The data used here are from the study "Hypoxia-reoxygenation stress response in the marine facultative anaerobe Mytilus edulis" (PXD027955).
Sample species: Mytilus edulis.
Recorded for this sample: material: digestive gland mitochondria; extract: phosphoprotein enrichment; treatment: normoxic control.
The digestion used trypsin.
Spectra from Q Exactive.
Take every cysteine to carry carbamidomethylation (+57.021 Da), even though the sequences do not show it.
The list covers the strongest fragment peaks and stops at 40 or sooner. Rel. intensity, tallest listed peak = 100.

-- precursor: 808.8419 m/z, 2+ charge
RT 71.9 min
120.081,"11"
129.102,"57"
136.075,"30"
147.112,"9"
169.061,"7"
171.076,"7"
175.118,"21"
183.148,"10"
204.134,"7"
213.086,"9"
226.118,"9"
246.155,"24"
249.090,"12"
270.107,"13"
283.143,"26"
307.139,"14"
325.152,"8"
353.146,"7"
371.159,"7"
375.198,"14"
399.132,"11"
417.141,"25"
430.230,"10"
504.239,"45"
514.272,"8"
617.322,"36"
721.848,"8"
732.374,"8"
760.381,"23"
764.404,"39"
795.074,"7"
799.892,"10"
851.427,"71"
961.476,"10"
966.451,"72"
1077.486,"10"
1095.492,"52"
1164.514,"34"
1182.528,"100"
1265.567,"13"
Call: EGTM[Oxidation]SEDSFIEEAR [confident]
PTMs: oxidation on M4
Calculated mass: 1615.6672 Da
Precursor error: +1.3 ppm
Intensity explained: 63%
Stretches of unproven order: E1-M4, S8-F9
Peak identities:
immonium F	120.08
b2-H2O	169.06
y1	175.12
y2	246.16
int TM[Oxidation]	249.09
b3-H2O	270.11
y3	375.20
b4-H2O	417.14
y4	504.24
y5	617.32
y7	851.43
y8	966.45
y9-H2O	1077.49
y9	1095.49
y10-H2O	1164.51
y10	1182.53
y11-CH4SO	1265.57